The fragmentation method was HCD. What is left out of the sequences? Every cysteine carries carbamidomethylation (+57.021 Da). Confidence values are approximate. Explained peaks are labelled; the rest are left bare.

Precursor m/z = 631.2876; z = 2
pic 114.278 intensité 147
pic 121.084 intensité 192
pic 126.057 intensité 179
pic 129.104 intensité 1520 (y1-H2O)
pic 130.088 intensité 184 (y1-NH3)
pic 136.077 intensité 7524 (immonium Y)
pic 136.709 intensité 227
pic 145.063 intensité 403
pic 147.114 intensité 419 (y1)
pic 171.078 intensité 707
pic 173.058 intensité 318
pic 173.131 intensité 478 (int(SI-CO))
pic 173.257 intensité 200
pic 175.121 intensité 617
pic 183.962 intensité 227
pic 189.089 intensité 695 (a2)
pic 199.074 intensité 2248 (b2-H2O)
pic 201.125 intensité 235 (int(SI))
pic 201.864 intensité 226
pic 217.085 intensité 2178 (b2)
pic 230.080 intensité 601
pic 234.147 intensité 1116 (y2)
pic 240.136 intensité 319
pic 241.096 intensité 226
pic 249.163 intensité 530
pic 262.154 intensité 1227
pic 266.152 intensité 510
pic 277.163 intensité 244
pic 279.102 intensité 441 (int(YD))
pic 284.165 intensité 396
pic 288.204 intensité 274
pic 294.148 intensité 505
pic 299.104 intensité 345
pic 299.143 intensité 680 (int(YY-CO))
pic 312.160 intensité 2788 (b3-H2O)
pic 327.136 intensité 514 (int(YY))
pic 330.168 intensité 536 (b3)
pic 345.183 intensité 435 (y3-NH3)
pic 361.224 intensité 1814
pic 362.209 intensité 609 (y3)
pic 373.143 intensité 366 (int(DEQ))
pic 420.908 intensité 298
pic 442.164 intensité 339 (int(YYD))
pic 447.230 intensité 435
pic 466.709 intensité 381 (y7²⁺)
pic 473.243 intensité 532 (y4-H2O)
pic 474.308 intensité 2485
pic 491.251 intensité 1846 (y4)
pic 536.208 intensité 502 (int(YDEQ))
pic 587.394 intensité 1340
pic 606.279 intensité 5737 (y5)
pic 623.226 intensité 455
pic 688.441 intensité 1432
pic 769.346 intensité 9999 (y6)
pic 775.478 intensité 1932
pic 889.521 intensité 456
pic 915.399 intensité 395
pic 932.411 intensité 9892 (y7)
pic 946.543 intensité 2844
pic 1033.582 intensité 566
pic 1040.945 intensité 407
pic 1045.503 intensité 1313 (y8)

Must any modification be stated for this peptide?
The answer is no.

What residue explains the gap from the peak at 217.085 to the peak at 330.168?
Delta = 113.083; match: leucine or isoleucine (L/I) (residue mass 113.084).

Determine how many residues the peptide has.
10 residues.

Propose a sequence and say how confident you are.
- ESIYYDEQSK	0.99

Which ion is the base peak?
The identity of the m/z 769.346 peak is y6: the last 6 residues (YDEQSK), charge 1+.

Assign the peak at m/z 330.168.
The signal at m/z 330.168 corresponds to b3, namely the first 3 residues (ESI), charge 1+.